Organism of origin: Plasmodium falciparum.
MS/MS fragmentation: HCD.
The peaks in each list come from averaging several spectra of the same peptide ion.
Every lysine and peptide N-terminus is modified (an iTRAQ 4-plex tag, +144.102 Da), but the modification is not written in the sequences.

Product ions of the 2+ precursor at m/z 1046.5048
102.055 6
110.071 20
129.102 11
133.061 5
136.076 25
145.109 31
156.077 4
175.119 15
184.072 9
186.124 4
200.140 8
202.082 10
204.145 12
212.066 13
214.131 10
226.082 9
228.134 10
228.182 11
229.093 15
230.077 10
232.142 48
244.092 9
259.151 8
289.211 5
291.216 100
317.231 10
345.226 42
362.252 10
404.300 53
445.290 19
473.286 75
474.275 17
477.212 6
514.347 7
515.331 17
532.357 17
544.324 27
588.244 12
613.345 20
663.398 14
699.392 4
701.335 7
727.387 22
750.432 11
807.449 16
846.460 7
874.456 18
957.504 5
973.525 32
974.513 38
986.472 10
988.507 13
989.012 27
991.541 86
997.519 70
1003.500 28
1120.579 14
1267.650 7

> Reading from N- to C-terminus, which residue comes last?
Lysine (K)

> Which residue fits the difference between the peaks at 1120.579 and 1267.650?
Peak-to-peak difference 147.071; matches phenylalanine (F), residue mass 147.068.

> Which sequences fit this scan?
SIQAS[+79.9663]NFEPSGSMQLK
Confidence: secure

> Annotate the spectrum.
291.216 y1
404.300 y2
532.357 y3
663.398 y4
750.432 y5
807.449 y6
991.541 y8
1120.579 y9
1267.650 y10
232.142 b1
345.226 b2
473.286 b3
544.324 b4
514.347 y3-H2O
515.331 y3-NH3
973.525 y8-H2O
974.513 y8-NH3
613.345 b5-H3PO4
727.387 b6-H3PO4
874.456 b7-H3PO4
1003.500 b8-H3PO4
204.145 a1
317.231 a2
445.290 a3
997.519 precursor-H3PO4 2+
588.244 internal-PSGSMQ
102.055 immonium E
145.109 whole tag

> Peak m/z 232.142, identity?
The peak at m/z 232.142 belongs to b1, i.e. the first residue (S), charge 1+.

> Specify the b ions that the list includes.
b1, b2, b3 and b4.

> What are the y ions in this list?
y1, y2, y3, y4, y5, y6, y8, y9 and y10.